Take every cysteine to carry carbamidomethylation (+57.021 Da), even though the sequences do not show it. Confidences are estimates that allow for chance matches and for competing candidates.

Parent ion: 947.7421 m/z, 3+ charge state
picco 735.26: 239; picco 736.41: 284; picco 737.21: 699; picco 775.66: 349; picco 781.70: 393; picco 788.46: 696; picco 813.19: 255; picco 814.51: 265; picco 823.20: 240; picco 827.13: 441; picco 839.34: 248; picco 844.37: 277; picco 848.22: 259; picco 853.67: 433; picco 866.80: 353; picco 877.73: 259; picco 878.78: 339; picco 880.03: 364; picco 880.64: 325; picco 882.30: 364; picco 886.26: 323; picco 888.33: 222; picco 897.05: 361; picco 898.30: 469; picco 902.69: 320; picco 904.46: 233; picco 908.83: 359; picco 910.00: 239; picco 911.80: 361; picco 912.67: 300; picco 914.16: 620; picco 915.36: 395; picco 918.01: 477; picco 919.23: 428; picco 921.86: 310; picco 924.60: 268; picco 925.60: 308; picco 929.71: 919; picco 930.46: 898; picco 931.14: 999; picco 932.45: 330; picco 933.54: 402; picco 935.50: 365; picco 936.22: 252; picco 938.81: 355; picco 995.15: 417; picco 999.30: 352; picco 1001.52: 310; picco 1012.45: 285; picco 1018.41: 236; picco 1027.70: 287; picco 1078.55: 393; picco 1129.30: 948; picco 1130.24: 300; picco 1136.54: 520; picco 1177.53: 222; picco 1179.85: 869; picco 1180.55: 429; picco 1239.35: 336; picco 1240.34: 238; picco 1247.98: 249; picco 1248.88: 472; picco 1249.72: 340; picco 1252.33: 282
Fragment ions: y6 788.46; y9 1136.54; y14++ 839.34; y17++ 1078.55; y18++ 1129.30; y19++ 1179.85; y20++ 1247.98; b14++ 853.67; b15++ 897.05; b17++ 1027.70; b21++ 1252.33; b14-H2O++ 844.37; b17-H2O++ 1018.41
Interpretation: VSCHTTCYRPACVISTCPRPVCC
P(correct): 90%
Lower-ranked matches: n/a
Mods: only the fixed ones; Molecular formula: C114H185N37O36S6; Calculated mass: 2840.2107 Da; Intensity explained: 23%; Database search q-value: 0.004; Precursor neutral mass: 2840.204 Da; Residues the ladder does not order: V1-C3, C7-R9, P10-I14, T16-C17, P18-V21

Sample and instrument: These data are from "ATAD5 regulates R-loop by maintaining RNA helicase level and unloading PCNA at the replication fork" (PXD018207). Derived from Homo sapiens. For digestion, trypsin was used. The mass spectrometer used was Orbitrap Fusion Lumos, with CID as the fragmentation method. Fragment tolerance: 0.5 m/z.